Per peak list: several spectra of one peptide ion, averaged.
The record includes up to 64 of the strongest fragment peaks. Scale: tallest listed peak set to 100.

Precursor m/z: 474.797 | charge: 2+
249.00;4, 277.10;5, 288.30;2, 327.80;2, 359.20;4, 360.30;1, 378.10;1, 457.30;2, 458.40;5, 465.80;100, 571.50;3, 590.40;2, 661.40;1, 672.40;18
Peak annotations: 465.80 is precursor-H2O++; 672.40 is y6+; 277.10 is b2+; 458.40 is y4+; 249.00 is a2+; 359.20 is y3+; 571.50 is y5+; 590.40 is b5+; 327.80 is y6-H2O++; 288.30 is y2+; 661.40 is b6+
Suggested sequence: LYTLVALR - secure
Chemical formula: C45H77N11O11
Calculated mass: 947.5804 Da
Explained intensity: 97%
Bonds covered: 5 of 7
Source protein: Probable glutamine--tRNA ligase (qrs1, Q9Y7Y8)

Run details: The specimen is from Schizosaccharomyces pombe. Note that fragmentation was by CID. Low-resolution MS/MS; allow 0.5 m/z on fragment masses.